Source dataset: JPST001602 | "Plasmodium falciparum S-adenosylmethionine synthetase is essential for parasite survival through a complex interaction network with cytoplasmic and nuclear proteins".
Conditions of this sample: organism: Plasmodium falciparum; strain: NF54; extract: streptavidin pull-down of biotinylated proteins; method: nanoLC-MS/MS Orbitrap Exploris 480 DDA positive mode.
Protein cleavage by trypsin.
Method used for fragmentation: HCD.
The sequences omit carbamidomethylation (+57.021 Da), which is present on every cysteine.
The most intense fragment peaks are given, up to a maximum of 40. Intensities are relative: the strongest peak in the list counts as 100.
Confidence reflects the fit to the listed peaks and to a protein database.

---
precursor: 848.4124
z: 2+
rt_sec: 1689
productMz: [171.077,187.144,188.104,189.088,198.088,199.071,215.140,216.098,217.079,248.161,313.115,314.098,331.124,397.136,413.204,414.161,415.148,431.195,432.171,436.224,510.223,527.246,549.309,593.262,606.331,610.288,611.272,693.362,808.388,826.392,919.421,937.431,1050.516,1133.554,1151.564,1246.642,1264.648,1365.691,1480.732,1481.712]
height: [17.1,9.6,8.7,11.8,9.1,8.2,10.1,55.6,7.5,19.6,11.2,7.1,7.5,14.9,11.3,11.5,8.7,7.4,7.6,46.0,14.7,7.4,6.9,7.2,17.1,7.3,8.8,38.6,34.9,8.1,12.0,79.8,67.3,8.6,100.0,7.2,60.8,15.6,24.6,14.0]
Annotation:
mz,ion
248.161,y2 +TK
436.224,y4 +GM
549.309,y5 +I
606.331,y6 +G
693.362,y7 +S
808.388,y8 +D
937.431,y9 +E
1050.516,y10 +I
1151.564,y11 +T
1264.648,y12 +L
1365.691,y13 +T
1480.732,y14 +N[Deamidated]
216.098,b2 +TN
331.124,b3 +N[Deamidated]
432.171,b4 +T
919.421,y9-H2O
1133.554,y11-H2O
1246.642,y12-H2O
198.088,b2-H2O
199.071,b2-NH3
313.115,b3-H2O
314.098,b3-NH3
414.161,b4-H2O
415.148,b4-NH3
527.246,b5-H2O
188.104,a2
187.144,int TL-CO
215.140,int TL
Leading candidate: TNN[Deamidated]TLTIEDSGIGMTK (very strong)
Formula: C69H118N18O29S
Monoisotopic mass: 1694.8033 Da
Precursor error: +4.1 ppm
Matched intensity: 84%
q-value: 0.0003
Measured neutral mass: 1694.810 Da
Order not shown by the fragments: T1-N2, G13-M14, T15-K16